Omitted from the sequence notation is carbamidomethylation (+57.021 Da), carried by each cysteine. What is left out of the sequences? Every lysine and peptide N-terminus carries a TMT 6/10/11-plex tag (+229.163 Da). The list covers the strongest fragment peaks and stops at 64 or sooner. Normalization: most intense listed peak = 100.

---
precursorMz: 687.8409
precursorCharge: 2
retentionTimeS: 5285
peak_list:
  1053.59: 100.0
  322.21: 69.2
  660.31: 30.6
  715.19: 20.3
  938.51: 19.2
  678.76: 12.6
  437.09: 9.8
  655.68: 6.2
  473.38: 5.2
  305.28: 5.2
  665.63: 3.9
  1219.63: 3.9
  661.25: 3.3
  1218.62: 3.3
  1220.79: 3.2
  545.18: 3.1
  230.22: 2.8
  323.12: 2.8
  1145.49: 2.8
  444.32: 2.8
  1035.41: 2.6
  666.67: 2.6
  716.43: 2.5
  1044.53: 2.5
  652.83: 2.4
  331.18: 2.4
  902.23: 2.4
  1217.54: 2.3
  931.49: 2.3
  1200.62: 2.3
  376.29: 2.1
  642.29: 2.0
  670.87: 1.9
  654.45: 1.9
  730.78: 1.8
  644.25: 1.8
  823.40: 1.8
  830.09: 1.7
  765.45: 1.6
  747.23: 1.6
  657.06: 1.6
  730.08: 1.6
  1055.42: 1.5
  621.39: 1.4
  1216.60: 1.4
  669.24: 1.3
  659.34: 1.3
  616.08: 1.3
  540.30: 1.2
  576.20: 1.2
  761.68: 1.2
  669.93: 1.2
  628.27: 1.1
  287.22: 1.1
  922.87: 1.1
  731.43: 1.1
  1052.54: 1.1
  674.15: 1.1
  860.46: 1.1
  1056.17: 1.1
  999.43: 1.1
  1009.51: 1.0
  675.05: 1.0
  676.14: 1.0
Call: TLTDYDDFR
Est. probability: 99%
Close rivals: none
Chemical formula: C58[13C]4H92N13[15N]O21
Theoretical neutral mass: 1373.6666 Da
Precursor error: +0.5 ppm
Intensity explained: 76%
Protein: Uncharacterized protein (PAPYR_5158, A0ABQ8UI33)
Organism: Paratrimastix pyriformis
Annotation: 305.28 y2-17; 322.21 y2; 331.18 b1; 437.09 y3; 444.32 b2; 545.18 b3; 642.29 b4-18; 660.31 b4; 661.25 b4 M+1; 678.76 p-18(2+); 715.19 y5; 931.49 y7; 938.51 b6; 1035.41 b7-18; 1044.53 y8; 1053.59 b7; 1200.62 b8

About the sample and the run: The sample was obtained from Paratrimastix pyriformis. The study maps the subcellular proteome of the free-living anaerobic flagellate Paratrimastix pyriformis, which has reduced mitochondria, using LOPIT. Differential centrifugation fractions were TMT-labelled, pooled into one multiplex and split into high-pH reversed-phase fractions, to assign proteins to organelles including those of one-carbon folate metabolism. Enzyme: trypsin. Instrument: Orbitrap Fusion (fragmentation by CID). Fragments were measured at unit resolution, so match them within 0.5 m/z.